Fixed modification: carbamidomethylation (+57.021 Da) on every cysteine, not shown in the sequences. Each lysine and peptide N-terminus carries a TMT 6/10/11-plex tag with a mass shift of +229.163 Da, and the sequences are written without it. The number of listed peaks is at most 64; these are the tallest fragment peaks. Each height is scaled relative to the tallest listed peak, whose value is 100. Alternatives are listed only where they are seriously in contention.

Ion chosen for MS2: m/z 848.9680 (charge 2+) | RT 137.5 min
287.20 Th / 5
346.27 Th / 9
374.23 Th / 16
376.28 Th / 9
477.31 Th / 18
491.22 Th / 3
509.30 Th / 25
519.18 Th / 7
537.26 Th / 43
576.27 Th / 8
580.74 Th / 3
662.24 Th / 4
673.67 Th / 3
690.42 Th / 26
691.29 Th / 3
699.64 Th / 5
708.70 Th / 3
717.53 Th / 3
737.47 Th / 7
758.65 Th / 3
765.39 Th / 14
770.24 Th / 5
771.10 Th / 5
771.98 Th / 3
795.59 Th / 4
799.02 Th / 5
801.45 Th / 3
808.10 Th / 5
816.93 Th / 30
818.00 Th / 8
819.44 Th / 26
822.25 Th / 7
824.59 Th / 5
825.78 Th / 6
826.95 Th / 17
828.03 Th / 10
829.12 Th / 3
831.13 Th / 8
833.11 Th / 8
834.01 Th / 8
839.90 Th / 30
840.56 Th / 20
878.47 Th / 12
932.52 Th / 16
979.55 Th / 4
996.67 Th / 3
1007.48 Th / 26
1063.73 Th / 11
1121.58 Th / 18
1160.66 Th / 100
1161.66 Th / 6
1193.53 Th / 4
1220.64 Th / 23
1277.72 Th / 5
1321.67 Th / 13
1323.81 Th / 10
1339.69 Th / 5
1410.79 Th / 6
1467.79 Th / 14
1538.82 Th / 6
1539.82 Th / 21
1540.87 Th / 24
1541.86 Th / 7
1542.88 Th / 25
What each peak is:
| m/z | ion |
|---|---|
| 287.20 | b1 |
| 346.27 | a2 |
| 374.23 | b2 |
| 376.28 | y1 |
| 477.31 | y2 |
| 509.30 | a3 |
| 519.18 | b3-18 |
| 537.26 | b3 |
| 576.27 | y3 |
| 580.74 | y8^2 |
| 690.42 | y4 |
| 691.29 | y4 isotope |
| 737.47 | a5 |
| 765.39 | b5 |
| 801.45 | y5-18 |
| 819.44 | y5 |
| 839.90 | parent-18^2 |
| 878.47 | b6 |
| 932.52 | y6 |
| 979.55 | a7 |
| 1007.48 | b7 |
| 1063.73 | y7 |
| 1121.58 | b8 |
| 1160.66 | y8 |
| 1161.66 | y8 isotope |
| 1220.64 | b9 |
| 1321.67 | b10 |
| 1323.81 | y9 |
| 1410.79 | y10 |
Assignment: GSYPMIENVTK, 0.99
PTMs: only the fixed ones; Chemical formula: C70[13C]8H127N15[15N]2O22S; Calculated mass: 1695.9271 Da; Bonds covered: 10 of 10; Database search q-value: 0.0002; Order not fixed by the main ion series: none

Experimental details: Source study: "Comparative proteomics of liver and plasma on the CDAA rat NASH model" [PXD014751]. Organism of origin: Rattus norvegicus. Recorded for this sample: strain: Han Wistar (RjHan:WI); time: 12 weeks on diet; diet: CDAA and CSAA animals mixed in one TMT plex. The enzyme used for digestion was trypsin. Setup: Orbitrap Fusion Lumos, CID. Fragment tolerance: 0.5 m/z.